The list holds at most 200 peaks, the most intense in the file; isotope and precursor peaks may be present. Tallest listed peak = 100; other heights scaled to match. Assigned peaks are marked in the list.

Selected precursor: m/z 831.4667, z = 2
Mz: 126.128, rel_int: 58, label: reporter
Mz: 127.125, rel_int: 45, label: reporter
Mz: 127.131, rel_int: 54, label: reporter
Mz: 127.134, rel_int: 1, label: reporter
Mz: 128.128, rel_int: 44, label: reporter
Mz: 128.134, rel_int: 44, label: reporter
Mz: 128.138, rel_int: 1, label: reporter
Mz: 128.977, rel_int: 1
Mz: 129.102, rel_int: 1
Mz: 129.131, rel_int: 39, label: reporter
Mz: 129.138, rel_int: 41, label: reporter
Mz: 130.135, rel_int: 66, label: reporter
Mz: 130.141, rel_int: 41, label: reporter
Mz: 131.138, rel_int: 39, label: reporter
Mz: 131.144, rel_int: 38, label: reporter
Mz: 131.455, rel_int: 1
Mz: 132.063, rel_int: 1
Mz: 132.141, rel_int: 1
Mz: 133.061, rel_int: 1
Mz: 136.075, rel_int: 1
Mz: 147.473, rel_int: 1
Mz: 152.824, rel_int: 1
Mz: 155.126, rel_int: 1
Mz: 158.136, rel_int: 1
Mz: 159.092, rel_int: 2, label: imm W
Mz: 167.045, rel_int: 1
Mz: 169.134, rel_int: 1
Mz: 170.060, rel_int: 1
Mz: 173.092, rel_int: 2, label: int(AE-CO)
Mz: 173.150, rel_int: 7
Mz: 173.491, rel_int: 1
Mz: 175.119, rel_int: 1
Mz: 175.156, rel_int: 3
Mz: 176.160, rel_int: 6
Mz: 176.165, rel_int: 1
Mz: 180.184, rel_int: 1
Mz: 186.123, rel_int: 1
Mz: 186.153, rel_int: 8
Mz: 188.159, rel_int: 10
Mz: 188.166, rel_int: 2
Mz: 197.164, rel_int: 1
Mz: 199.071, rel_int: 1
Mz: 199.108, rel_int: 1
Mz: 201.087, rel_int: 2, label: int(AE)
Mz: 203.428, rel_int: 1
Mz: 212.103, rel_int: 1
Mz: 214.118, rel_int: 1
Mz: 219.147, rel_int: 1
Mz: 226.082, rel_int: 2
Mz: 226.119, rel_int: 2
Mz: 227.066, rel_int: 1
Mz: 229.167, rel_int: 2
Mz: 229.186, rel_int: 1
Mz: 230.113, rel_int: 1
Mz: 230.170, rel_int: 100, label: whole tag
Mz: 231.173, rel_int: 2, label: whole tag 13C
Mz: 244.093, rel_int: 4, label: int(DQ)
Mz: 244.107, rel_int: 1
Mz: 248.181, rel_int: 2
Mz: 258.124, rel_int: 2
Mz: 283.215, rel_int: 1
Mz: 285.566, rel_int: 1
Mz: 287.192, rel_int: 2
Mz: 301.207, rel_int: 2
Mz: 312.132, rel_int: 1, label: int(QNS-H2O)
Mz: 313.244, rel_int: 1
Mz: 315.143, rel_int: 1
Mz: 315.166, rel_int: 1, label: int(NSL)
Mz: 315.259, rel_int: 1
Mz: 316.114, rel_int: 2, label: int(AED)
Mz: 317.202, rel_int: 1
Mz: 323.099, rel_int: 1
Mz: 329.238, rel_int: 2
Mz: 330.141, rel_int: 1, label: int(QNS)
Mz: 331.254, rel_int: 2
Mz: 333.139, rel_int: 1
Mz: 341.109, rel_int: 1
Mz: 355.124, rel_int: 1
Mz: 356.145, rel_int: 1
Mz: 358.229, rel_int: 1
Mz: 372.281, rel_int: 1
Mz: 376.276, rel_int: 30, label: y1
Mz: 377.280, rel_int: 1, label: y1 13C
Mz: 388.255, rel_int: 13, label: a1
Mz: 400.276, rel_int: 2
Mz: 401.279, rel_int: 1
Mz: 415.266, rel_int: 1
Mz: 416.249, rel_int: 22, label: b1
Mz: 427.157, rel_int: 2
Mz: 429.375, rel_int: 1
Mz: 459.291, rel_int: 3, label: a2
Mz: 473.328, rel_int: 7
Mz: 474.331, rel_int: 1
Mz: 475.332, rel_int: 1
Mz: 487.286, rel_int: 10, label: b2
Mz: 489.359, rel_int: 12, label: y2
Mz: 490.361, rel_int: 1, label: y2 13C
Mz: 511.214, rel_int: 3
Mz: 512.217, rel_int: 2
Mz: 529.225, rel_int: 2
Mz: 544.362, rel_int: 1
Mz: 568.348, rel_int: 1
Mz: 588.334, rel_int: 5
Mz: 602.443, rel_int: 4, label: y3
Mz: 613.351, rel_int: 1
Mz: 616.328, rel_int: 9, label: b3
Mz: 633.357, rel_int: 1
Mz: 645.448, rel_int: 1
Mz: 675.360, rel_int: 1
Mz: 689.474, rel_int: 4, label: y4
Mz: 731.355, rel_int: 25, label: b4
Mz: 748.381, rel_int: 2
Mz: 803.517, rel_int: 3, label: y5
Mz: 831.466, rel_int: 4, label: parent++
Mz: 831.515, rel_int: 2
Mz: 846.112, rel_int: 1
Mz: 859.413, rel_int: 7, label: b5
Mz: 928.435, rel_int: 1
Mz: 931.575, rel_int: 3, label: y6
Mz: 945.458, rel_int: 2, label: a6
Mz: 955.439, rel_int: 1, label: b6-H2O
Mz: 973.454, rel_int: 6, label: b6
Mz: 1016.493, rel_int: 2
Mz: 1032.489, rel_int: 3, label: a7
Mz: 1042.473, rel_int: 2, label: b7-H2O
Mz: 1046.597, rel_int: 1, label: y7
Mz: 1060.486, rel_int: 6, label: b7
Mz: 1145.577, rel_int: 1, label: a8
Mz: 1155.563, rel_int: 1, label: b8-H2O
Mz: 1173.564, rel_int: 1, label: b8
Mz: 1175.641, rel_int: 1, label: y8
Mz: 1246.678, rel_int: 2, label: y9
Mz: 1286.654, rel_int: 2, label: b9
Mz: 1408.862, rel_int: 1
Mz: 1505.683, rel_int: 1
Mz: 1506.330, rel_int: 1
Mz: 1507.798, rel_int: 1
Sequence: (+229.16)-WAEDQNSLLK(+229.16) 0.99
Molecular formula: C69[13C]8H122N16[15N]2O22
Monoisotopic mass: 1660.9190 Da
Matched intensity: 85%
Bonds covered: 9 of 9
Observed mass: 1660.919 Da
Residues the ladder does not order: none

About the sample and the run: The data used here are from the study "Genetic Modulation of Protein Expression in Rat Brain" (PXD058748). The material is from Rattus norvegicus. Experimental condition: material: whole brain. The protein sample was treated with trypsin for digestion. Spectra were acquired by HCD fragmentation; the instrument was Orbitrap Fusion.